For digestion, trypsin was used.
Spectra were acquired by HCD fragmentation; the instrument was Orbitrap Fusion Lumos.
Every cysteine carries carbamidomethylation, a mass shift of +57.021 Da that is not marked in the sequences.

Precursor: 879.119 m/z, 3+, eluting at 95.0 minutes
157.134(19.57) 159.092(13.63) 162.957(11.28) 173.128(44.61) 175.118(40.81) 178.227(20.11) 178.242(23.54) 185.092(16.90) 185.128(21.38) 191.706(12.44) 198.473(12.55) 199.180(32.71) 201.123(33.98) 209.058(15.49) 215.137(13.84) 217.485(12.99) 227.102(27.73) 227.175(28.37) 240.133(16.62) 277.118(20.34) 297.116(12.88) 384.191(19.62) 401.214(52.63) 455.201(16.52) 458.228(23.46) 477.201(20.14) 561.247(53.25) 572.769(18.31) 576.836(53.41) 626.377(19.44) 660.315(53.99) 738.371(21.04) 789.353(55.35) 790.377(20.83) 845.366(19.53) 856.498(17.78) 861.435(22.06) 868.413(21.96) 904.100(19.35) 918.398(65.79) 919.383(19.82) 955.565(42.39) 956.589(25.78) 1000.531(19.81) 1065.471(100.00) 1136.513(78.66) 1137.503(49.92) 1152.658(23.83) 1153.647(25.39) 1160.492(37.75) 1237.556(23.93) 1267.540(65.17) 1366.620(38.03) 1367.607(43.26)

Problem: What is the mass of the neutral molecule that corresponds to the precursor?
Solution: 2634.335 Da; that is (m/z − 1.00728) times 3.

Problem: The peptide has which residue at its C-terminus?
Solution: The residue is arginine (R).

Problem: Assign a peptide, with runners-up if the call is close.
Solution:
1. LLADKTTLVAGSVVMAFEEVCPER - 0.99

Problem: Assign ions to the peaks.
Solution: 175.118 [y1+], 401.214 [y3+], 561.247 [y4+], 660.315 [y5+], 789.353 [y6+], 918.398 [y7+], 1065.471 [y8+], 1136.513 [y9+], 1267.540 [y10+], 1366.620 [y11+], 227.175 [b2+], 856.498 [b8+], 955.565 [b9+], 384.191 [y3-NH3+], 1152.658 [b12-H2O+], 1153.647 [b12-NH3+], 576.836 [b12-H2O++], 626.377 [b13-H2O++], 199.180 [a2+], 157.134 [internal LA-CO], 185.128 [internal LA], 215.137 [internal TL], 227.102 [internal PE], 277.118 [internal FE], 477.201 [internal AFEE]

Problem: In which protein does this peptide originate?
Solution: AP-3 complex subunit beta-2 (Ap3b2, Q9JME5), residues 190 to 213.